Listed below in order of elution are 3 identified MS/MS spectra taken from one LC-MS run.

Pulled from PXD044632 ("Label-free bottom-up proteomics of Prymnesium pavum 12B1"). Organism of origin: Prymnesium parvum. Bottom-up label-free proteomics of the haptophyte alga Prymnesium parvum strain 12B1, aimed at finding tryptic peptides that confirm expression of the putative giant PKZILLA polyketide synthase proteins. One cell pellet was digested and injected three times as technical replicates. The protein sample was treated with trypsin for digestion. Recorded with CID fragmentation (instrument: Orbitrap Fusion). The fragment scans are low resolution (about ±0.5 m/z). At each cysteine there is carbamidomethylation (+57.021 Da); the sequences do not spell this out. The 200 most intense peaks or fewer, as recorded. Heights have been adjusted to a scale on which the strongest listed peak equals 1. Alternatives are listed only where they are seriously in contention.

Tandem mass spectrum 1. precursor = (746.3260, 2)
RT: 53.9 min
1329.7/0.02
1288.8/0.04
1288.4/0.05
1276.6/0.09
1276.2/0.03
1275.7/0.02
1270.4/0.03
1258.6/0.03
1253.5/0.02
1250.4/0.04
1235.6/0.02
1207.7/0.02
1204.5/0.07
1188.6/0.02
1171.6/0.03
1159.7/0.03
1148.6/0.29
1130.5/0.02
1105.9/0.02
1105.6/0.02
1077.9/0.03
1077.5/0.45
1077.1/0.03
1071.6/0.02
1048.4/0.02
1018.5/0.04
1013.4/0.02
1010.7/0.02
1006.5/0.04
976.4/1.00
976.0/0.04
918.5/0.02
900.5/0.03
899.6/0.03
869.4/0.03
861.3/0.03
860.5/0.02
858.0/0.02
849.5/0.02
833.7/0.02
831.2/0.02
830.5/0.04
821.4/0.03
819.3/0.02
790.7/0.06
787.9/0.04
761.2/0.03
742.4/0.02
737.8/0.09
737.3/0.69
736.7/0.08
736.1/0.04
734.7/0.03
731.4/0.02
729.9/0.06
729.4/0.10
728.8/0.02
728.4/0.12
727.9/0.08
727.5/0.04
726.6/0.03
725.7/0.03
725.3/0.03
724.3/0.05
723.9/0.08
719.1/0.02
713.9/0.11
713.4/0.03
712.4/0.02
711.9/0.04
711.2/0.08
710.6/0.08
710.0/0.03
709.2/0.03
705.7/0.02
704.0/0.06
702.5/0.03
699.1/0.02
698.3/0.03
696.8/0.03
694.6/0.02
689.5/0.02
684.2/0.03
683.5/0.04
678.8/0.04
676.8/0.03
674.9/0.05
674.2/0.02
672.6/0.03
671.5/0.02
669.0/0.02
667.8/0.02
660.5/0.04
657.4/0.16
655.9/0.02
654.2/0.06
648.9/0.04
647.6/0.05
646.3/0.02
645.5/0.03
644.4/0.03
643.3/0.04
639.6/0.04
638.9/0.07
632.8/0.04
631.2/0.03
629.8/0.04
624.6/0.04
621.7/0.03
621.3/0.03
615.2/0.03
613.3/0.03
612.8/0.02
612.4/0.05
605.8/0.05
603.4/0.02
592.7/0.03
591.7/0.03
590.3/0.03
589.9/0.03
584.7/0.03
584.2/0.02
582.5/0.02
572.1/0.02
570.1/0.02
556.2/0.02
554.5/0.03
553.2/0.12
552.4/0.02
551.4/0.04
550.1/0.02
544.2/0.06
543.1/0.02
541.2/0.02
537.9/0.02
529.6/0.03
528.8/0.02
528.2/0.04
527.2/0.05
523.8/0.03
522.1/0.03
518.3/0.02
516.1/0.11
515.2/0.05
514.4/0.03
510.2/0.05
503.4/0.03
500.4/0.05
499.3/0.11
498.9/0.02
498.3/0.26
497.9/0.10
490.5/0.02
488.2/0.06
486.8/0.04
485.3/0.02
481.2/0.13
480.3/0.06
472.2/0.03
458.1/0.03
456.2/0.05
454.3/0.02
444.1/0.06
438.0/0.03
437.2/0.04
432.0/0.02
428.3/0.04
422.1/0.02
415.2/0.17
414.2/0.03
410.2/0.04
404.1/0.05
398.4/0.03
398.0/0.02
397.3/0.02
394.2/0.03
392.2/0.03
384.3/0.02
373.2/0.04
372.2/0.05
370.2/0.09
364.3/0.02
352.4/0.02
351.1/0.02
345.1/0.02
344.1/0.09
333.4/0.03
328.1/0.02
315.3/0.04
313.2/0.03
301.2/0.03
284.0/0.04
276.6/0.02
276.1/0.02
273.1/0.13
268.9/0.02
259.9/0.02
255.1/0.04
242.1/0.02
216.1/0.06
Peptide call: NTGAATPECWAEGK
Confidence: 0.99
Alternative assignments: none close
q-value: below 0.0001; Stretches of unproven order: N1-T2, P7-E8, A11-K14
Explained peaks: y(4) = 404.1, y(5) = 590.3, y(8) = 976.4, y(9) = 1077.5, y(10) = 1148.6, y(12) = 1276.6, b(2) = 216.1, b(3) = 273.1, b(4) = 344.1, b(5) = 415.2, b(6) = 516.1, b(8) = 742.4, y(7)-H2O = 861.3, y(10)-H2O = 1130.5, y(12)-H2O = 1258.6, b(3)-H2O = 255.1, b(5)-H2O = 397.3, b(6)-H2O = 498.3, b(8)-H2O = 724.3, a(6) = 488.2, precursor-H2O²⁺ = 737.3

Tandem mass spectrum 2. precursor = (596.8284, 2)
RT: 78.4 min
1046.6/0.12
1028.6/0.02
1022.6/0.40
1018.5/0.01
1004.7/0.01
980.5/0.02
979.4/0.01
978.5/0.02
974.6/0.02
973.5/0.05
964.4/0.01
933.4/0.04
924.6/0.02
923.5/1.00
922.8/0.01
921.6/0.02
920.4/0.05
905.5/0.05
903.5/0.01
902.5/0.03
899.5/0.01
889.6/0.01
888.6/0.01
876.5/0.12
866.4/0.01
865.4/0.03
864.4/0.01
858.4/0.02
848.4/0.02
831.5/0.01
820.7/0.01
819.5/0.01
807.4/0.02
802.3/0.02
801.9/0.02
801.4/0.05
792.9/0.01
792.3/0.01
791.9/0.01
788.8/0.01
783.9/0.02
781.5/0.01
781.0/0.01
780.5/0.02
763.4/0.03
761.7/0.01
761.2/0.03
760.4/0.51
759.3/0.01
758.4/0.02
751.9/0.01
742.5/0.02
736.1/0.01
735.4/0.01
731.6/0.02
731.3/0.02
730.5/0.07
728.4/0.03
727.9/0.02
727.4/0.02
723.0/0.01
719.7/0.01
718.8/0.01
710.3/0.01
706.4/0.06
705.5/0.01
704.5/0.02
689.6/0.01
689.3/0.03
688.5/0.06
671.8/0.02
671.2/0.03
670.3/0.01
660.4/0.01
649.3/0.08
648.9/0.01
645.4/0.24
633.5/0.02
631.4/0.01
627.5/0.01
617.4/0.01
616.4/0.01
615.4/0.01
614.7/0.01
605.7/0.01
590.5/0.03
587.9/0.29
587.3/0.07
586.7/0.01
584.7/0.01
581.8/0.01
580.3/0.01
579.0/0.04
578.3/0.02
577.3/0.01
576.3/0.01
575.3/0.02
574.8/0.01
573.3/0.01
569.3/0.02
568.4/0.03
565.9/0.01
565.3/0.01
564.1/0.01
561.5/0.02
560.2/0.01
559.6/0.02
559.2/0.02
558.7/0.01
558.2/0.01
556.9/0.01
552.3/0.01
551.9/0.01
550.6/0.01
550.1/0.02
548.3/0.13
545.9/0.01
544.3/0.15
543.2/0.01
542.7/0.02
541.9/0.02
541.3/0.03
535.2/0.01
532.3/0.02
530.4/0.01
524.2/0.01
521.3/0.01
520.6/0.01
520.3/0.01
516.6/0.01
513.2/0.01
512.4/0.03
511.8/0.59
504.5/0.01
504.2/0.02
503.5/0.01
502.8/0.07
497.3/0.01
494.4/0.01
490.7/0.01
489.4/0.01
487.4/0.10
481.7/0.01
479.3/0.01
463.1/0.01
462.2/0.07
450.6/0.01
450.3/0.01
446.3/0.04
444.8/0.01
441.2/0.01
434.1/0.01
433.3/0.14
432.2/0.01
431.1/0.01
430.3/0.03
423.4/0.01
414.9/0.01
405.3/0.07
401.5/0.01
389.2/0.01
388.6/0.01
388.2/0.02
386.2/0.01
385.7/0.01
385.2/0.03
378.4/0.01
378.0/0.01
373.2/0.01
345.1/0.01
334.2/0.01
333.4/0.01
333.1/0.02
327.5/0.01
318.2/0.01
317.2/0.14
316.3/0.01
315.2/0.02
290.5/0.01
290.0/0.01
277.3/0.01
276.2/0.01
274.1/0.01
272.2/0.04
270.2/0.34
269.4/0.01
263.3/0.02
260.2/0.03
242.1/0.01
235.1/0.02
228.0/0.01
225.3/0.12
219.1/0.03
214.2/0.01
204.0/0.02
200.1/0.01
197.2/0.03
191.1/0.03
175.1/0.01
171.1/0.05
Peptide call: GIVYDTGGLGLK
Confidence: 0.99
Alternative assignments: none close
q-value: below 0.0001; Stretches of unproven order: none
Explained peaks: y(2) = 260.2, y(3) = 317.2, y(4) = 430.3, y(5) = 487.4, y(6) = 544.3, y(7) = 645.4, y(8) = 760.4, y(9) = 923.5, y(10) = 1022.6, y(10)²⁺ = 511.8, y(11)²⁺ = 568.4, b(2) = 171.1, b(3) = 270.2, b(4) = 433.3, b(5) = 548.3, b(6) = 649.3, b(7) = 706.4, b(8) = 763.4, b(9) = 876.5, b(10) = 933.4, b(11) = 1046.6, a(4) = 405.3, a(9) = 848.4, precursor-H2O²⁺ = 587.9, y(4) 13C = 431.1, b(4) 13C = 434.1, y(9) 13C = 924.6

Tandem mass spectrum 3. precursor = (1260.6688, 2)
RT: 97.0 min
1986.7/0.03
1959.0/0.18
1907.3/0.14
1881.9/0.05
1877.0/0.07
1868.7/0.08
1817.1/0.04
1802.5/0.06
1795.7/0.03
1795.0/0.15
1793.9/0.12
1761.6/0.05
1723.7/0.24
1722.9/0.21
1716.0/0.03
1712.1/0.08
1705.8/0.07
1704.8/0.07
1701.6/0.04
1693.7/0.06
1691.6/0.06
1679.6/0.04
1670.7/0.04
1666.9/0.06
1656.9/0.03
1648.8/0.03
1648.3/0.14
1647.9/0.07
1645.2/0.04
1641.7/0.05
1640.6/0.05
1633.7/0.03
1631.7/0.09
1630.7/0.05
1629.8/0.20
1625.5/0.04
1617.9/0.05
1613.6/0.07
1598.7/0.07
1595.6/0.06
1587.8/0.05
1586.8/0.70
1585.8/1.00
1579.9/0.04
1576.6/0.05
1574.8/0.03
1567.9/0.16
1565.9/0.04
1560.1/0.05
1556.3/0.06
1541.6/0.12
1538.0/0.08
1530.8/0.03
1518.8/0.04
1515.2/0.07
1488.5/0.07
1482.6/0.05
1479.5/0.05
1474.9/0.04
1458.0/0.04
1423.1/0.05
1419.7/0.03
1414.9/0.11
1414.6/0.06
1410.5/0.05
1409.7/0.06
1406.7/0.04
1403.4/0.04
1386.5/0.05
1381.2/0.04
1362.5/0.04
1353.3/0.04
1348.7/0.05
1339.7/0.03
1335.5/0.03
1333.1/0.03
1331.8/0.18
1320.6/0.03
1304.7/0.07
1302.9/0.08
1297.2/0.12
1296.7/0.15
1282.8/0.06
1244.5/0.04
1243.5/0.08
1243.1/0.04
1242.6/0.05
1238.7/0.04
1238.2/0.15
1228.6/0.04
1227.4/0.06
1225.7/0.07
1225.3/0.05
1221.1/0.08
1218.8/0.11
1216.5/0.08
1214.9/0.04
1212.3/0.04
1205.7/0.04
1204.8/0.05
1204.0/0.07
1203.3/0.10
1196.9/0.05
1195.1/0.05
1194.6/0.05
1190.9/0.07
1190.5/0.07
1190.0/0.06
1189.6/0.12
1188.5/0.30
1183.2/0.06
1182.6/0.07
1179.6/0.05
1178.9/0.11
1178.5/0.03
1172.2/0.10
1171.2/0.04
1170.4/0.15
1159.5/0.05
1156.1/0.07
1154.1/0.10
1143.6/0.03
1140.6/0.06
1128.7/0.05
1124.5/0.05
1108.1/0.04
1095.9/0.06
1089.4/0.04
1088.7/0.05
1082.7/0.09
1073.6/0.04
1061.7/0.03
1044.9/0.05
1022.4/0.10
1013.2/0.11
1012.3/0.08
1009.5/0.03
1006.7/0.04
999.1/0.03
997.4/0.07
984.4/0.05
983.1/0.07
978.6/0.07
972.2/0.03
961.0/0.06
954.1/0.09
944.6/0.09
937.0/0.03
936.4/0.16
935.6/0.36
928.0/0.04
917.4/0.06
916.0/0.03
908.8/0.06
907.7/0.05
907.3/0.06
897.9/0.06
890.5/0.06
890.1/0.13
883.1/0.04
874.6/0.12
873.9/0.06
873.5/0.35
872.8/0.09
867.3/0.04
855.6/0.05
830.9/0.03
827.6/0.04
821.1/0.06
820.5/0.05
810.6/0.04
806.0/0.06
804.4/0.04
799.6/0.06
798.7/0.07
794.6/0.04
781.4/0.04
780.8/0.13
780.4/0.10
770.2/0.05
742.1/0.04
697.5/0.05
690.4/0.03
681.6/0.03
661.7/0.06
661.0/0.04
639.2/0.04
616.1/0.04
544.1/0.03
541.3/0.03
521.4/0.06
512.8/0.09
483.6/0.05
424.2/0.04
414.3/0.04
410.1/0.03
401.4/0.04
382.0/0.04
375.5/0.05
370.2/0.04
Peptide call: LTATQVLAHPWITGSAPDTSLAAAK
Confidence: 0.99
Alternative assignments: none close
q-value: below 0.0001; Stretches of unproven order: L1-V6, P10-W11, G14-S15, P17-K25
Explained peaks: y(9) = 873.5, y(10) = 944.6, y(12) = 1088.7, y(13) = 1189.6, y(14) = 1302.9, y(16) = 1585.8, y(17) = 1722.9, y(18) = 1793.9, y(19)²⁺ = 954.1, b(9) = 935.6, b(11) = 1218.8, b(12) = 1331.8, b(16) = 1647.9, y(16)-H2O = 1567.9, b(16)-H2O = 1629.8, b(9) 13C = 936.4, y(16) 13C = 1586.8, b(16)-H2O 13C = 1630.7, y(18) 13C = 1795.0